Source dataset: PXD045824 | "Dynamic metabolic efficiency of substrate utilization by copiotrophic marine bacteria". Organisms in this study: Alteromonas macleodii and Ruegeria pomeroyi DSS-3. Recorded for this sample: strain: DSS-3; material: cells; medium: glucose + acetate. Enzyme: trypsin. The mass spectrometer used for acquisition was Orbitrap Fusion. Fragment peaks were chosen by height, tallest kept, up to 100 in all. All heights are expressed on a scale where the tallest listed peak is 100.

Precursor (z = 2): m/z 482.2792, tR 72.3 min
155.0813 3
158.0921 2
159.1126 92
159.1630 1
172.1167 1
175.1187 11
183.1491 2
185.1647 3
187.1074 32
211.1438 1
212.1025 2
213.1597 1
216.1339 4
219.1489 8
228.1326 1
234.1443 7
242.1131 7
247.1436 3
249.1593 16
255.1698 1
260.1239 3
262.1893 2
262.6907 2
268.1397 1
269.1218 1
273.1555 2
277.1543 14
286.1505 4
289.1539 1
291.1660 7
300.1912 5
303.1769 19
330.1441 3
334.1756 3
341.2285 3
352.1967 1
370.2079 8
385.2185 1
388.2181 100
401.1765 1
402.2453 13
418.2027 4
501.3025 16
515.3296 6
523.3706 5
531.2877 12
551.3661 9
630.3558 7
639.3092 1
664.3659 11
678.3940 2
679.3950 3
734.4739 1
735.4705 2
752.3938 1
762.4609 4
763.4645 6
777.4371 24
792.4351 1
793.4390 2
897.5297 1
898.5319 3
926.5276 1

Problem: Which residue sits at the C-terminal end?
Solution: Lysine, written K.

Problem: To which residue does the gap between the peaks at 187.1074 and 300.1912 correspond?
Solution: Gap: 113.0838 | Match: leucine or isoleucine (L/I) | Residue mass: 113.0841

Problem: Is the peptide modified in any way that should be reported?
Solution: The answer is no.

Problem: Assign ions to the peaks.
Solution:
m/z 234.1443: y2+
m/z 291.1660: y3+
m/z 388.2181: y4+
m/z 501.3025: y5+
m/z 664.3659: y6+
m/z 187.1074: b2+
m/z 300.1912: b3+
m/z 216.1339: y2-H2O+
m/z 273.1555: y3-H2O+
m/z 370.2079: y4-H2O+
m/z 159.1126: a2+
m/z 155.0813: int PG
m/z 183.1491: int IP-CO
m/z 185.1647: int VL-CO
m/z 211.1438: int IP
m/z 213.1597: int VL
m/z 242.1131: int PGS
m/z 249.1593: int LY-CO
m/z 277.1543: int LY

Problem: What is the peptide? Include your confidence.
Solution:
1) SVLYIPGSK [near certain, 99%]

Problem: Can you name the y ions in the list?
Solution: y2, y3, y4, y5 and y6.

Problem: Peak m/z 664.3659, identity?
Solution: The ion at m/z 664.3659 is y6+, corresponding to the last 6 residues (YIPGSK), charge 1+.

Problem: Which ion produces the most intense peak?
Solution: The peak at m/z 388.2181 is the ion y4+, which here means the last 4 residues (PGSK), charge 1+.